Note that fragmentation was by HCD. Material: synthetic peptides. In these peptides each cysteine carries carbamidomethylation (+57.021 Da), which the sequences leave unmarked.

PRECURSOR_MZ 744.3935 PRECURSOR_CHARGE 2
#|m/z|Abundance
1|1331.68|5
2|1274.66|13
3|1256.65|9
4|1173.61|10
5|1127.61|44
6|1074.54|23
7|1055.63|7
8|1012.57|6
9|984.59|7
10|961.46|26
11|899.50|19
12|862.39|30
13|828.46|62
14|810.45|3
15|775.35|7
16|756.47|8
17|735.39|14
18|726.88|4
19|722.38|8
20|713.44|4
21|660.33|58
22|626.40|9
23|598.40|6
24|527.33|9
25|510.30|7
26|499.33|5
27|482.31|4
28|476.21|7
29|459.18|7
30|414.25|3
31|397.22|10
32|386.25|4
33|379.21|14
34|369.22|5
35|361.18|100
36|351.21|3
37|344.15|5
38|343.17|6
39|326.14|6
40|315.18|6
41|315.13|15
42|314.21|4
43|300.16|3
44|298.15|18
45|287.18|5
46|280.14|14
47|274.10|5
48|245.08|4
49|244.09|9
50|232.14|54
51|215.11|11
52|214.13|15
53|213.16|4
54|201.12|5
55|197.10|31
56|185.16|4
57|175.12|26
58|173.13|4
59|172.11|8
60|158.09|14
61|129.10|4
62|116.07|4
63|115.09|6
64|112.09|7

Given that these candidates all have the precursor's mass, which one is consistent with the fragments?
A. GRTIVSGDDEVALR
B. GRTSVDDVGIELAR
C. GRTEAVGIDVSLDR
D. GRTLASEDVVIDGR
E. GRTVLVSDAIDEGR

E
b and y ions matched in the spectrum: 7 for A, 5 for B, 5 for C, 7 for D and 21 for E.

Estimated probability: 99%
Annotation:
175.12 → y(1) +R
232.14 → y(2) +G
361.18 → y(3) +E
476.21 → y(4) +D
660.33 → y(6) +AI
775.35 → y(7) +D
862.39 → y(8) +S
961.46 → y(9) +V
1074.54 → y(10) +L
1173.61 → y(11) +V
1274.66 → y(12) +T
214.13 → b(2) +GR
315.18 → b(3) +T
414.25 → b(4) +V
527.33 → b(5) +L
626.40 → b(6) +V
828.46 → b(8) +SD
899.50 → b(9) +A
1012.57 → b(10) +I
1127.61 → b(11) +D
1256.65 → b(12) +E
158.09 → y(1)-NH3
215.11 → y(2)-NH3
343.17 → y(3)-H2O
344.15 → y(3)-NH3
459.18 → y(4)-NH3
197.10 → b(2)-NH3
298.15 → b(3)-NH3
397.22 → b(4)-NH3
510.30 → b(5)-NH3
810.45 → b(8)-H2O
287.18 → a(3)
386.25 → a(4)
499.33 → a(5)
598.40 → a(6)
984.59 → a(10)
735.39 → precursor-H2O^2+
173.13 → int. TV-CO
185.16 → int. VL-CO
201.12 → int. TV
213.16 → int. VL
245.08 → int. DE
274.10 → int. SDA
300.16 → int. DAI
314.21 → int. TVL
112.09 → Imm-R-NH3